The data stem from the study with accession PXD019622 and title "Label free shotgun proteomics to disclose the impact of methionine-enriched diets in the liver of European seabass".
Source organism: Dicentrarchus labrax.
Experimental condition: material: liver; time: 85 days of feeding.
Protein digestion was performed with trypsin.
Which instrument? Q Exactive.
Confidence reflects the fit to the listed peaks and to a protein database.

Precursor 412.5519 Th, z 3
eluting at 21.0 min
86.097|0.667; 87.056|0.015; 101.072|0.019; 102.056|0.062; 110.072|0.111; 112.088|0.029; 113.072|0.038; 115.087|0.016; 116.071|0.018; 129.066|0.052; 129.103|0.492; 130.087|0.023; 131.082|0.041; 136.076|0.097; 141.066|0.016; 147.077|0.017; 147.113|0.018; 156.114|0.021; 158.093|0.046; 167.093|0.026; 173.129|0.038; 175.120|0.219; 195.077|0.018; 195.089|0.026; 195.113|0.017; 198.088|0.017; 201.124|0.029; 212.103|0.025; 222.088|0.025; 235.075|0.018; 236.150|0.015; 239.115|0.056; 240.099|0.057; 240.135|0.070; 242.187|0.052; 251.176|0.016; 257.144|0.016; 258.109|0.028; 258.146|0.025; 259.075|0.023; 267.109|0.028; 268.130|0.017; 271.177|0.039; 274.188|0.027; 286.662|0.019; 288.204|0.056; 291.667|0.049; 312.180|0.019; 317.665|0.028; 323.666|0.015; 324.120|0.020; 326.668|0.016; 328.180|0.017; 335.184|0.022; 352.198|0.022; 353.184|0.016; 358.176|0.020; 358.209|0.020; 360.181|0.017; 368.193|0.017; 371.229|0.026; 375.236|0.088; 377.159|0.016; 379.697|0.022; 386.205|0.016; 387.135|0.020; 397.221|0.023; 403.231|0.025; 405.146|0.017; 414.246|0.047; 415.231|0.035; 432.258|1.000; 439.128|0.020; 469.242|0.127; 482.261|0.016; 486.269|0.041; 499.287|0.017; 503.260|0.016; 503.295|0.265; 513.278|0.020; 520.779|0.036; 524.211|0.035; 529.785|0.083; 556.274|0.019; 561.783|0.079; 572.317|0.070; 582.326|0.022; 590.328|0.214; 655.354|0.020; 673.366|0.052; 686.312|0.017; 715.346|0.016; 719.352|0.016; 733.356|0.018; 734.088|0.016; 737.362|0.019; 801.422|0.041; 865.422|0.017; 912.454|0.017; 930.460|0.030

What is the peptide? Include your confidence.
1) LKEQM[+15.9949]SAGSLR, probability 0.99

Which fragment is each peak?
175.120 y1; 288.204 y2; 375.236 y3; 432.258 y4; 503.295 y5; 590.328 y6; 737.362 y7; 865.422 y8; 561.783 y10++; 242.187 b2; 371.229 b3; 499.287 b4; 323.666 b5++; 733.356 b6; 158.093 y1-NH3; 271.177 y2-NH3; 358.209 y3-NH3; 414.246 y4-H2O; 415.231 y4-NH3; 486.269 y5-NH3; 572.317 y6-H2O; 286.662 y6-H2O++; 673.366 y7-CH4SO; 719.352 y7-H2O; 360.181 y7-H2O++; 801.422 y8-CH4SO; 930.460 y9-CH4SO; 529.785 y10-CH4SO++; 482.261 b4-NH3; 582.326 b5-CH4SO; 715.346 b6-H2O; 358.176 b6-H2O++; 129.066 int. AG; 173.129 int. SL-CO; 201.124 int. SL; 235.075 int. M[+15.9949]S; 240.099 int. EQ-H2O; 240.135 int. KE-H2O; 258.109 int. EQ; 258.146 int. KE; 368.193 int. KEQ-H2O; 386.205 int. KEQ; 387.135 int. EQM[+15.9949]-H2O; 405.146 int. EQM[+15.9949]; 86.097 imm. L/I; 101.072 imm. Q; 102.056 imm. E; 112.088 imm. R-NH3

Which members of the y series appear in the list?
y1, y2, y3, y4, y5, y6, y7, y8 and y10.

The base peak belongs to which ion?
The identity of the m/z 432.258 peak is y4: the last 4 residues (GSLR), charge 1+.